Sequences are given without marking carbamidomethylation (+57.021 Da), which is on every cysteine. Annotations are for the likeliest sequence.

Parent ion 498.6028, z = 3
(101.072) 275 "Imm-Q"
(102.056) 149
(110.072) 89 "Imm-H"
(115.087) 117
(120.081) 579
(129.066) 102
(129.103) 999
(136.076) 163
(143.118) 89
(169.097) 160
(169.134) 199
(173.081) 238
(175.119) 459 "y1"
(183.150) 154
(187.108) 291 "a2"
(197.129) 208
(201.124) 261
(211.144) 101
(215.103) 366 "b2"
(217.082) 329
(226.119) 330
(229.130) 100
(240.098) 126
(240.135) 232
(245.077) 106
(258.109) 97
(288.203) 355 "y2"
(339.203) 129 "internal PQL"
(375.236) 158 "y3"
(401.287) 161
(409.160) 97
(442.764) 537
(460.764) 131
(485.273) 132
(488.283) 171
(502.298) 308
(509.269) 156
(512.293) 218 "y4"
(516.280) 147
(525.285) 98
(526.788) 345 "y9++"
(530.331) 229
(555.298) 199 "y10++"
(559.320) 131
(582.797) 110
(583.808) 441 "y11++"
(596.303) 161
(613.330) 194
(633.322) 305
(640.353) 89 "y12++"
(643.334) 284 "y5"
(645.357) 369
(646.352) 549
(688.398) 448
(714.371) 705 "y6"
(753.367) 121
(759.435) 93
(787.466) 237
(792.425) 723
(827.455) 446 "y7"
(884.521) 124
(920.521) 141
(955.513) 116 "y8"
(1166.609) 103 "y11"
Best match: VDIGGPQLAMHSIR (confidence 99%)
Modifications: none
Monoisotopic mass: 1492.7820 Da
Error: +3.0 ppm
Explained intensity: 32%
Bond coverage: 12 of 13
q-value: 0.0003
Source protein: Aspartyl aminopeptidase (LOC116295452, A0A6P8HRV8)
Residues: 434-447
Measured neutral mass: 1492.787 Da
Residues the ladder does not order: V1-D2

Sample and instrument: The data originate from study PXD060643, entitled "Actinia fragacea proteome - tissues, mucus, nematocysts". The biological material was derived from Actinia fragacea. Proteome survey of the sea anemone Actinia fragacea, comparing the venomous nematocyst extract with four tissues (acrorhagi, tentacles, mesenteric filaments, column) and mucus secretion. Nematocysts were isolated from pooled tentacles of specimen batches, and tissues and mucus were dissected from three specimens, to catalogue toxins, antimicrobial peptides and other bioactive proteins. Digestion: trypsin. Fragmentation by HCD; spectra measured on Q Exactive HF.